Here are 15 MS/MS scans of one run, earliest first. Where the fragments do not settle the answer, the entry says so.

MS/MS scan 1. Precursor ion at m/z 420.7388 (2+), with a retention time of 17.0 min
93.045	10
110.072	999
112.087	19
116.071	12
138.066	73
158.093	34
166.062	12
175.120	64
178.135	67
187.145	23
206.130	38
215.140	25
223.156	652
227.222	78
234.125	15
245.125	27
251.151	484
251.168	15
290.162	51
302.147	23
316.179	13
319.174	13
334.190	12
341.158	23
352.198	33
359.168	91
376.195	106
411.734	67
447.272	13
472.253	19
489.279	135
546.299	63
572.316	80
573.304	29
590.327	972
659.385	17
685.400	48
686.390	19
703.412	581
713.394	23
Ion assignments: 110.07 [H immonium], 112.09 [R-NH3 immonium], 158.09 [y1-NH3], 175.12 [y1], 187.15 [int(LT-CO)], 215.14 [int(LT)], 223.16 [a2], 245.13 [y2-NH3], 251.15 [b2], 302.15 [y3-NH3], 319.17 [y3], 334.19 [b3-H2O], 352.20 [b3], 359.17 [y4-NH3], 376.20 [y4], 411.73 [parent-H2O^2], 447.27 [b4-H2O], 472.25 [y5-NH3], 489.28 [y5], 572.32 [y6-H2O], 573.30 [y6-NH3], 590.33 [y6], 685.40 [y7-H2O], 686.39 [y7-NH3], 703.41 [y7]
Best hit: HLTIGGSR
Est. probability: 99%
Mods: none
Error: +2.0 ppm
Intensity explained: 90%
Observed mass: 839.463 Da

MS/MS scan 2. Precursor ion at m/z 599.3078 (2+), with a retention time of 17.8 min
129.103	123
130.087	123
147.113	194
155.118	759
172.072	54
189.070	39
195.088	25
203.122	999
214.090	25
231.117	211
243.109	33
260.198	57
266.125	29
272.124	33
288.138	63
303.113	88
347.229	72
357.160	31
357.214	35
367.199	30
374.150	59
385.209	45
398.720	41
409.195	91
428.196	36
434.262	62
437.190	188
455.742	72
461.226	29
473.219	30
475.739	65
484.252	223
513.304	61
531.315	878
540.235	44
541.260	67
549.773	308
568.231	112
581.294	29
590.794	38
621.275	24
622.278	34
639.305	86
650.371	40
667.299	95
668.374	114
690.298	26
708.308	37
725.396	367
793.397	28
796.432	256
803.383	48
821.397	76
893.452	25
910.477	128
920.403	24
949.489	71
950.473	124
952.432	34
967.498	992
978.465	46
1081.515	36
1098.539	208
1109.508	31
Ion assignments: 129.10 [y1-H2O], 130.09 [y1-NH3], 147.11 [y1], 172.07 [int(GN)], 189.07 [int(MG)], 195.09 [int(GH)], 203.12 [a2], 231.12 [b2], 243.11 [int(GNA)], 260.20 [y2], 266.13 [int(AGH)], 272.12 [int(PSS)], 288.14 [b3], 303.11 [int(MGN)], 347.23 [y3], 374.15 [int(MGNA)], 385.21 [int(PSSL)], 398.72 [y8^2], 434.26 [y4], 455.74 [y9^2], 473.22 [b5], 475.74 [y10-NH3^2], 484.25 [y10^2], 513.30 [y5-H2O], 531.32 [y5], 541.26 [y11-NH3^2], 549.77 [y11^2], 590.79 [parent-NH3^2], 639.31 [a7], 667.30 [b7], 668.37 [y6], 725.40 [y7], 796.43 [y8], 893.45 [y9-NH3], 910.48 [y9], 920.40 [b10-H2O], 949.49 [y10-H2O], 950.47 [y10-NH3], 967.50 [y10], 1081.52 [y11-NH3], 1098.54 [y11]
Best hit: VMGNAGHPSSLK
Est. probability: 99%
Mods: none
Error: +3.2 ppm
Intensity explained: 78%
Observed mass: 1196.601 Da

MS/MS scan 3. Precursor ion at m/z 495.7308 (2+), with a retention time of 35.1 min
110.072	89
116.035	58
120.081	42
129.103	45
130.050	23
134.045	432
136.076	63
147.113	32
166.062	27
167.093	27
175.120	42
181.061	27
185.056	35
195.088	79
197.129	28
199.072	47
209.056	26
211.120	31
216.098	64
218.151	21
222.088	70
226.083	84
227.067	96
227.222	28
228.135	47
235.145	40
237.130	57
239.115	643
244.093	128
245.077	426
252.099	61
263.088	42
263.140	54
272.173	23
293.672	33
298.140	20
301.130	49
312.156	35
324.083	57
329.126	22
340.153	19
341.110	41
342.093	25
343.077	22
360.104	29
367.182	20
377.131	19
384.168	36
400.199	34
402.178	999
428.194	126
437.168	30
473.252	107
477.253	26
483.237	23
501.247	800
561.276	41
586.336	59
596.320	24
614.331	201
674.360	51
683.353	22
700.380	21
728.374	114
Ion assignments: 110.07 [H immonium], 116.04 [y1-H2O], 134.05 [y1], 136.08 [Y immonium], 211.12 [a2], 216.10 [int(NE-CO)], 226.08 [int(NE-H2O)], 228.14 [int(IN)], 235.15 [int(YV-CO)], 239.12 [b2], 244.09 [int(NE)], 245.08 [y2-H2O], 263.09 [y2], 263.14 [int(YV)], 301.13 [int(HY)], 360.10 [y3-NH3], 377.13 [y3], 384.17 [b3-H2O], 400.20 [int(HYV)], 402.18 [b3], 473.25 [a4], 483.24 [b4-H2O], 501.25 [b4], 586.34 [a5], 596.32 [b5-H2O], 614.33 [b5], 700.38 [a6], 728.37 [b6]
Best hit: THYVINED
Est. probability: 99%
Mods: none
Error: +1.6 ppm
Intensity explained: 77%
Observed mass: 989.447 Da

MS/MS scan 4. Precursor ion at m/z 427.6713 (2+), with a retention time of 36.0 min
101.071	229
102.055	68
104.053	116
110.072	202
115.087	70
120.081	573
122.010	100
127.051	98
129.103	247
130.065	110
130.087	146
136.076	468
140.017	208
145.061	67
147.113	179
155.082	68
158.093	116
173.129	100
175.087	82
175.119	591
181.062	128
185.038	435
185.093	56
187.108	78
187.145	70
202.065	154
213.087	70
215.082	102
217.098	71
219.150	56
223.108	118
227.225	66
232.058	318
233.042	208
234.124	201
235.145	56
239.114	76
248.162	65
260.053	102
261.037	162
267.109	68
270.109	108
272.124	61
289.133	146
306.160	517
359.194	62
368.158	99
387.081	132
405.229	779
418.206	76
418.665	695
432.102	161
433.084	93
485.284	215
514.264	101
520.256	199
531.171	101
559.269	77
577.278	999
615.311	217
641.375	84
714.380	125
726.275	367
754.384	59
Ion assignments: 101.07 [a1], 104.05 [M immonium], 158.09 [y1-NH3], 175.12 [y1], 260.05 [b2-H2O], 261.04 [b2-NH3], 272.12 [int(GDV)], 289.13 [y2-NH3], 306.16 [y2], 405.23 [y3], 418.67 [parent-H2O^2], 432.10 [b4-H2O], 433.08 [b4-NH3], 520.26 [y4], 531.17 [b5-H2O], 559.27 [y5-H2O], 577.28 [y5], 726.28 [y6]
Best hit: QC[+45.9877]GDVMR
Est. probability: 90%
Observed mass: 853.328 Da

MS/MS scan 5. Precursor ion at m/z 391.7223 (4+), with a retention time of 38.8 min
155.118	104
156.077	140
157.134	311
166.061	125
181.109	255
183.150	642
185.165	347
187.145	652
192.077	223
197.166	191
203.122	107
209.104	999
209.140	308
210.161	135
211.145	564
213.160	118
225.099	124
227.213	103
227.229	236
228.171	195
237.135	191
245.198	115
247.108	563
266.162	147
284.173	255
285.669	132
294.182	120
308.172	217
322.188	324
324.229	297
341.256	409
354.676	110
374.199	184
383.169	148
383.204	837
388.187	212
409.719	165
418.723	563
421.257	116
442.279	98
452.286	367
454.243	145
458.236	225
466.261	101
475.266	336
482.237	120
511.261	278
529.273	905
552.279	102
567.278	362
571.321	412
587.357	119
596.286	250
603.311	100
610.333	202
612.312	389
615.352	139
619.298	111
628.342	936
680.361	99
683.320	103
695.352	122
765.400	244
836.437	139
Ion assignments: 181.11 [int(AH-CO)], 185.17 [int(VI-CO)], 209.10 [int(AH)], 209.14 [int(HV-CO)], 210.16 [b2-H2O], 211.15 [b2-NH3], 213.16 [int(VI)], 225.10 [int(SH)], 228.17 [b2], 237.14 [int(HV)], 266.16 [y2-H2O], 284.17 [y2], 308.17 [int(AHV)], 322.19 [int(LAH)], 324.23 [b3-NH3], 341.26 [b3], 374.20 [y7-H2O^2], 383.17 [int(ASSH)], 383.20 [y7^2], 388.19 [int(IQ(-nh3)Y)], 409.72 [y8-H2O^2], 418.72 [y8^2], 421.26 [int(LAHV)], 452.29 [b4], 458.24 [y4], 466.26 [y9-H2O^2], 475.27 [y9^2], 511.26 [y5-H2O], 529.27 [y5], 587.36 [a5], 603.31 [y11-H2O^2], 610.33 [y6-H2O], 612.31 [y11^2], 615.35 [b5], 628.34 [y6], 765.40 [y7], 836.44 [y8]
Best hit: KVIQ(-nh3)YLAHVASSHK
Est. probability: 75%
Observed mass: 1562.860 Da

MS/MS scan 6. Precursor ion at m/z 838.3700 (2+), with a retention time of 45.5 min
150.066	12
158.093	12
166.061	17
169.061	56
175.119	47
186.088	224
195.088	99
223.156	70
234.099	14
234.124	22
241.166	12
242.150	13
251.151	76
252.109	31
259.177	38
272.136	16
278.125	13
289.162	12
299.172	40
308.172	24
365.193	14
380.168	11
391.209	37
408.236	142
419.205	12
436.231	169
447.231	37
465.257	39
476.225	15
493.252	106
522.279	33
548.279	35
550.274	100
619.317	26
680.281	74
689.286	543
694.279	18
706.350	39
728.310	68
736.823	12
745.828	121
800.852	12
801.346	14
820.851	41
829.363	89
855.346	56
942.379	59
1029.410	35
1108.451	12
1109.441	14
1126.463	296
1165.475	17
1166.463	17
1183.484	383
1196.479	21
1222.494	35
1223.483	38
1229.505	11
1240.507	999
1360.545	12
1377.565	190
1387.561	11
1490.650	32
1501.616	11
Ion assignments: 158.09 [a2], 169.06 [b2-NH3], 175.12 [y1], 186.09 [b2], 195.09 [int(HG)], 223.16 [int(LH-CO)], 242.15 [int(QL)], 251.15 [int(LH)], 252.11 [int(HGG)], 272.14 [y2-NH3], 289.16 [y2], 299.17 [b3], 308.17 [int(LHG)], 365.19 [int(LHGG)], 408.24 [a4], 419.21 [b4-NH3], 436.23 [b4], 447.23 [y4], 465.26 [a5], 476.23 [b5-NH3], 493.25 [b5], 522.28 [a6], 548.28 [y5], 550.27 [b6], 619.32 [y6], 680.28 [y14-H2O^2], 689.29 [y14^2], 706.35 [y7], 736.82 [y15-H2O^2], 745.83 [y15^2], 800.85 [y16-H2O^2], 801.35 [y16-NH3^2], 829.36 [parent-H2O^2], 855.35 [y8], 942.38 [y9], 1029.41 [y10], 1108.45 [y11-H2O], 1109.44 [y11-NH3], 1126.46 [y11], 1165.48 [y12-H2O], 1166.46 [y12-NH3], 1183.48 [y12], 1222.49 [y13-H2O], 1223.48 [y13-NH3], 1229.51 [b13], 1240.51 [y13], 1360.55 [y14-NH3], 1377.57 [y14], 1490.65 [y15], 1501.62 [b16]
Best hit: GQLHGGPSSC[+45.9877]SATGTNR
Est. probability: 90%
Observed mass: 1674.725 Da

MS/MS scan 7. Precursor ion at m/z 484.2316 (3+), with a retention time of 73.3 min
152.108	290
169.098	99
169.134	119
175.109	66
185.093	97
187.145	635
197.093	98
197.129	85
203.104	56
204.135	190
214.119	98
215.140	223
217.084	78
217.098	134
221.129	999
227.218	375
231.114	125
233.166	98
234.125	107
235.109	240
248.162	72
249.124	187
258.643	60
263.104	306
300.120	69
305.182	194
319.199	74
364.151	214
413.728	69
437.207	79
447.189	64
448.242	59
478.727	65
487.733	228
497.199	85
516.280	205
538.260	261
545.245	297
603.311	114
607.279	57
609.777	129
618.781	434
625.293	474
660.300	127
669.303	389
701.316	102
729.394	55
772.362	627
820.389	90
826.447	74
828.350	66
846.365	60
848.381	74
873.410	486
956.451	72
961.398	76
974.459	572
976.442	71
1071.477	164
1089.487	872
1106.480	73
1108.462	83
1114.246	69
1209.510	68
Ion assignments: none
Best hit: not identified
Observed mass: 1449.673 Da

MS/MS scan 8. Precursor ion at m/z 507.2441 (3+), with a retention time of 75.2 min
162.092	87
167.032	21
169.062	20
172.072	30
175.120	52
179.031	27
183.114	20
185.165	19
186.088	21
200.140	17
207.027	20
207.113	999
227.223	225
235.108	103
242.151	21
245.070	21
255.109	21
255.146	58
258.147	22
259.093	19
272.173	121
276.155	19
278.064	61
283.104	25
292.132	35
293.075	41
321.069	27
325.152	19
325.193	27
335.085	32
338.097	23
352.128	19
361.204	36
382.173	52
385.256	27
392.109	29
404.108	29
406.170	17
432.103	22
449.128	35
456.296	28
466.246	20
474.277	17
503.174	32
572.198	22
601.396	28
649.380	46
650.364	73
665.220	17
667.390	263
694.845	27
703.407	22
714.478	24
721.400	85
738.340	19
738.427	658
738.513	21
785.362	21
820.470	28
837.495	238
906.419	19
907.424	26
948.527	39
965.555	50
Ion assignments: 172.07 [int(GGG)], 175.12 [y1], 179.03 [int(GC[+45.9877]-CO)], 207.03 [int(GC[+45.9877])], 207.11 [a2], 235.11 [b2], 255.15 [y2-NH3], 272.17 [y2], 278.06 [int(C[+45.9877]Q)], 292.13 [b3], 321.07 [int(GGGC[+45.9877])], 325.19 [y6-H2O^2], 335.09 [int(GC[+45.9877]Q)], 361.20 [y7-NH3^2], 385.26 [y3], 392.11 [int(GGC[+45.9877]Q)], 406.17 [b5], 456.30 [y4], 474.28 [y9-H2O^2], 649.38 [y6-H2O], 650.36 [y6-NH3], 665.22 [b7-H2O], 667.39 [y6], 721.40 [y7-NH3], 738.43 [y7], 820.47 [y8-NH3], 837.50 [y8], 948.53 [y9-NH3], 965.56 [y9]
Best hit: SFGGGC[+45.9877]QVAQT[-18.0106]ALPR
Est. probability: 40%
Observed mass: 1518.710 Da

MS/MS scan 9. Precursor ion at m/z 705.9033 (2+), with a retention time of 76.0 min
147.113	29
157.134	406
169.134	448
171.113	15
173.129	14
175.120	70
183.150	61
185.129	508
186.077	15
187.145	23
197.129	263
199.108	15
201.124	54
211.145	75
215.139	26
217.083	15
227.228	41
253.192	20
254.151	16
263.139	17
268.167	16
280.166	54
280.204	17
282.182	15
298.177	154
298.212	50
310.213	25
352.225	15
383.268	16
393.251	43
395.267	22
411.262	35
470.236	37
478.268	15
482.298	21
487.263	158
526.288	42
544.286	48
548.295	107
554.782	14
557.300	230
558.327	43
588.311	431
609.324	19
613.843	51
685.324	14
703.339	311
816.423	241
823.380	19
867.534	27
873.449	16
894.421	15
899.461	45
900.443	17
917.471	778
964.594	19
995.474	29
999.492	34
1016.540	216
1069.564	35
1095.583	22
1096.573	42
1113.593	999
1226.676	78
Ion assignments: 157.13 [a2], 169.13 [int(PV-CO)], 171.11 [int(TP-CO)], 173.13 [int(VT-CO)], 175.12 [y1], 183.15 [int(LP-CO)], 185.13 [b2], 187.15 [int(TL-CO)], 197.13 [int(PV)], 199.11 [int(TP)], 201.12 [int(VT)], 211.15 [int(LP)], 215.14 [int(TL)], 217.08 [int(DT)], 280.17 [int(PVT-H2O)], 280.20 [b3-H2O], 298.18 [int(PVT)], 298.21 [b3], 310.21 [int(LPV)], 395.27 [b4], 411.26 [int(LPVT)], 470.24 [y4-NH3], 487.26 [y4], 526.29 [int(PVTLD)], 548.30 [y10-H2O^2], 557.30 [y10^2], 588.31 [y5], 613.84 [y11^2], 685.32 [y6-H2O], 703.34 [y6], 816.42 [y7], 899.46 [y8-H2O], 900.44 [y8-NH3], 917.47 [y8], 1016.54 [y9], 1095.58 [y10-H2O], 1096.57 [y10-NH3], 1113.59 [y10], 1226.68 [y11]
Best hit: AILPVTLDTPTNR
Est. probability: 99%
Mods: none
Error: +3.0 ppm
Intensity explained: 91%
Observed mass: 1409.792 Da

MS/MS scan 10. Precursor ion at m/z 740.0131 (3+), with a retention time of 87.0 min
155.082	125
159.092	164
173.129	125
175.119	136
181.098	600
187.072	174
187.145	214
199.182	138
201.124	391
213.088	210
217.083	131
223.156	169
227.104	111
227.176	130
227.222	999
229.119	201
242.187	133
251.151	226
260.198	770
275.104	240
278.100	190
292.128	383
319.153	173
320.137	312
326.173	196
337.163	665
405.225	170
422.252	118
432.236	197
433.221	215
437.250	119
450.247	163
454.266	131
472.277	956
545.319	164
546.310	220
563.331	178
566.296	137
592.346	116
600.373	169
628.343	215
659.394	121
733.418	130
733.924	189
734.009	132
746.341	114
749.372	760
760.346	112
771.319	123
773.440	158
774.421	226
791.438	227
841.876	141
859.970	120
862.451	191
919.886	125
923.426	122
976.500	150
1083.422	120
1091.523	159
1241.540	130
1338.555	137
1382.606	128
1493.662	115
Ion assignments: 187.07 [int(GE)], 199.18 [int(IL-CO)], 201.12 [int(LD-CO)], 213.09 [int(PD)], 223.16 [int(HI-CO)], 227.18 [int(IL)], 229.12 [int(LD)], 242.19 [y2-H2O], 251.15 [int(HI)], 260.20 [y2], 278.10 [int(C[+45.9877]K)], 319.15 [b3-H2O], 320.14 [b3-NH3], 326.17 [int(PDL)], 337.16 [b3], 422.25 [a4], 432.24 [b4-H2O], 433.22 [b4-NH3], 450.25 [b4], 454.27 [y4-H2O], 472.28 [y4], 545.32 [b5-H2O], 546.31 [b5-NH3], 563.33 [b5], 600.37 [y5], 659.39 [b6-NH3], 734.01 [parent-NH3^3], 749.37 [y6], 771.32 [y13^2], 773.44 [b7-H2O], 774.42 [b7-NH3], 791.44 [b7], 862.45 [y7], 923.43 [b8-NH3], 976.50 [y8], 1091.52 [y9], 1241.54 [b11], 1338.56 [b12-NH3]
Best hit: QAHILLDC[+45.9877]GEDNIC[+45.9877]KPDLK at M+1
Est. probability: 90%
Observed mass: 2217.017 Da (M+1 peak)

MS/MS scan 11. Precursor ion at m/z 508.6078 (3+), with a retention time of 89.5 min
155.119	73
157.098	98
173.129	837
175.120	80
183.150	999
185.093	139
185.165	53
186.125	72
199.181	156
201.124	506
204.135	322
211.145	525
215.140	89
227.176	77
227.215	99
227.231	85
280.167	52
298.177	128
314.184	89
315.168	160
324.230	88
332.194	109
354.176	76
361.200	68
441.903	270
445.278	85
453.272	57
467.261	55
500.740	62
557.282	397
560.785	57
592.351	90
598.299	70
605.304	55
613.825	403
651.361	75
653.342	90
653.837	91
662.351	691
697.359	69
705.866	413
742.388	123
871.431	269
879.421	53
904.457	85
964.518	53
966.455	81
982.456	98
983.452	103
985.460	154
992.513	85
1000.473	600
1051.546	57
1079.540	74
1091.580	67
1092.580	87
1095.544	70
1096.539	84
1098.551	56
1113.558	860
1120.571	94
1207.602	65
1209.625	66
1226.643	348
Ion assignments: 157.10 [int(SP-CO)], 173.13 [a2], 183.15 [int(PL-CO)], 185.09 [int(SP)], 186.13 [y2-H2O], 199.18 [int(LL-CO)], 201.12 [b2], 204.14 [y2], 211.15 [int(PL)], 227.18 [int(LL)], 280.17 [b3-H2O], 298.18 [b3], 314.18 [y3-H2O], 315.17 [y3-NH3], 324.23 [int(PLL)], 332.19 [y3], 441.90 [y11^3], 445.28 [y4], 453.27 [int(PLLE)], 500.74 [y8^2], 557.28 [y9^2], 592.35 [y5], 613.83 [y10^2], 653.34 [y11-H2O^2], 653.84 [y11-NH3^2], 662.35 [y11^2], 697.36 [y12-NH3^2], 705.87 [y12^2], 871.43 [y7], 982.46 [y8-H2O], 983.45 [y8-NH3], 1000.47 [y8], 1051.55 [a9], 1079.54 [b9], 1095.54 [y9-H2O], 1096.54 [y9-NH3], 1113.56 [y9], 1209.63 [y10-NH3], 1226.64 [y10]
Best hit: ISPLLEEQFLQGK plus a sodium ion in place of a proton (+21.982 Da), site not determined
Est. probability: 90%
Observed mass: 1522.802 Da

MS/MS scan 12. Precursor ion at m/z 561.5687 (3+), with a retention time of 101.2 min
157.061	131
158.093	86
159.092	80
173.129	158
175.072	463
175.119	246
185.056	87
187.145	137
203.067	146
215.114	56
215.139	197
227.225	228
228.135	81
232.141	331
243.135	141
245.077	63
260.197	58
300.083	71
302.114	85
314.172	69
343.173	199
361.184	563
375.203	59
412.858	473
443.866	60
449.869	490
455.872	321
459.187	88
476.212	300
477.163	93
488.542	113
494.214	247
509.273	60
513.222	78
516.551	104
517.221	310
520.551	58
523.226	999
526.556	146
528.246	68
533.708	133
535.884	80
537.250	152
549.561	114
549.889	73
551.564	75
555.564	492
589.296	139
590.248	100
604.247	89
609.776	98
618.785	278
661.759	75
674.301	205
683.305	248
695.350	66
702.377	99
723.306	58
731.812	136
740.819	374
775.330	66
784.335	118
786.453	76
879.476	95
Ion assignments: none
Best hit: unassigned
Observed mass: 1681.684 Da

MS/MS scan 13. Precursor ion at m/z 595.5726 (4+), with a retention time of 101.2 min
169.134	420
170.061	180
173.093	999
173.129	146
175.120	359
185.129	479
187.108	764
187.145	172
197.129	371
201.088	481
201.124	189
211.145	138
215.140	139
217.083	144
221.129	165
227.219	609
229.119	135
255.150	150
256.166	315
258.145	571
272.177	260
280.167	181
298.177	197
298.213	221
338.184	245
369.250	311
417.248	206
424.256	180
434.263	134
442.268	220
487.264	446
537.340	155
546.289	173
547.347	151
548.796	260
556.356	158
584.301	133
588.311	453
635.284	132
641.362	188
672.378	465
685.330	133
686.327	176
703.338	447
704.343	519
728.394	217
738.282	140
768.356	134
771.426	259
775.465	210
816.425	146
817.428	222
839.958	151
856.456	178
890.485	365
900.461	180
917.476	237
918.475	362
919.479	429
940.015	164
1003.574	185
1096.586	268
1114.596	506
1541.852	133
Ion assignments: 173.09 [a2], 201.09 [b2], 338.18 [int(SLH)], 434.26 [y4], 547.35 [y5], 672.38 [y12^2], 771.43 [y14^2], 775.47 [y7], 839.96 [y15^2], 890.49 [y8], 940.02 [y17^2], 1003.57 [y9], 1541.85 [y14]
Best hit: AEWLSLHPTPDKLDEVLSSIK at M+1
Est. probability: 99%
Mods: none
Intensity explained: 22%
Observed mass: 2378.261 Da (M+1 peak)

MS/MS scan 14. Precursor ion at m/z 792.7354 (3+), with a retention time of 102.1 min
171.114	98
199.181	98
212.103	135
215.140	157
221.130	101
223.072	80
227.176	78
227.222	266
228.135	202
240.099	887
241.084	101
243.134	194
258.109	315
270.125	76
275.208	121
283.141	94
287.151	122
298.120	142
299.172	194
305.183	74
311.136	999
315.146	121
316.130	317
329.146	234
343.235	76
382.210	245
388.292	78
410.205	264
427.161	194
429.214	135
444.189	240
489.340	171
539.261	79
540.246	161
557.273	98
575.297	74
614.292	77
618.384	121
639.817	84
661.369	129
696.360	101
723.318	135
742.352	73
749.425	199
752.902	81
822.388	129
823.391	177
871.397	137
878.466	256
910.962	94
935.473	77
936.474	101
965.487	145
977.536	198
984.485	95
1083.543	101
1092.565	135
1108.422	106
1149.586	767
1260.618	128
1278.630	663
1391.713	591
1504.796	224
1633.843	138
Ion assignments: 171.11 [int(AV)], 199.18 [int(IL-CO)], 215.14 [int(TL)], 227.18 [int(IL)], 228.14 [int(VQ)], 240.10 [b2-H2O], 241.08 [b2-NH3], 243.13 [int(EI)], 258.11 [b2], 275.21 [y2], 287.15 [int(QW-CO)], 298.12 [int(WE-H2O)], 299.17 [int(QAV)], 311.14 [b3-H2O], 315.15 [int(QW)], 316.13 [int(WE)], 329.15 [b3], 343.24 [int(TLK)], 388.29 [y3], 410.21 [b4-H2O], 429.21 [int(WEI)], 444.19 [int(QWE)], 489.34 [y4], 557.27 [int(QWEI)], 575.30 [y10^2], 618.38 [y5], 639.82 [y11^2], 696.36 [y12^2], 742.35 [b6], 749.43 [y6], 752.90 [y13^2], 871.40 [b7], 878.47 [y7], 965.49 [y16-H2O^2], 977.54 [y8], 984.49 [b8], 1092.57 [y9], 1149.59 [y10], 1260.62 [y11-H2O], 1278.63 [y11], 1391.71 [y12], 1504.80 [y13], 1633.84 [y14]
Best hit: EQAVQWEILEGDVEMETLKK at M+1
Est. probability: 99%
Mods: none
Intensity explained: 79%
Observed mass: 2375.184 Da (M+1 peak)

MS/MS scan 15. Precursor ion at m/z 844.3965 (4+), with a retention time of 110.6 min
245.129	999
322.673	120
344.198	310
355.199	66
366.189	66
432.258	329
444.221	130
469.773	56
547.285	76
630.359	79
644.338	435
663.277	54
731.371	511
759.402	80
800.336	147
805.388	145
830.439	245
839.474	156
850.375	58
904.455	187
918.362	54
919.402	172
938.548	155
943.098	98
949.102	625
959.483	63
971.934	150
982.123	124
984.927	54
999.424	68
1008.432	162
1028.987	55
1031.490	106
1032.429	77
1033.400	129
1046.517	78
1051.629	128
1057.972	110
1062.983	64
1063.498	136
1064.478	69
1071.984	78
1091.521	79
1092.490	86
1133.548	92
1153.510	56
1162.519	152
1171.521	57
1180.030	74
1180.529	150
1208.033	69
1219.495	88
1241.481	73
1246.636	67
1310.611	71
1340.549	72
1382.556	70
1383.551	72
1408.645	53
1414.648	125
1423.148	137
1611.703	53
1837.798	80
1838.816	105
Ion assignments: 322.67 [y6^2], 344.20 [y3-NH3], 366.19 [y7^2], 432.26 [y4], 547.29 [y5], 644.34 [y6], 731.37 [y7], 830.44 [y8], 959.48 [y9], 1046.52 [y10], 1133.55 [y11], 1153.51 [y22^2], 1246.64 [y12], 1414.65 [y27-NH3^2], 1423.15 [y27^2]
Best hit: SVPFVPELSLQNSQASYAGDLSSEVSPDASVR and a calcium ion in place of two protons (+37.947 Da), position not fixed by the fragments
Est. probability: 40%
Observed mass: 3373.557 Da

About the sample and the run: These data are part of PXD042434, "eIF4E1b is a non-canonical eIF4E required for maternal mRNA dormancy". Species: Danio rerio. The protein sample was treated with trypsin for digestion. Fragmented by HCD.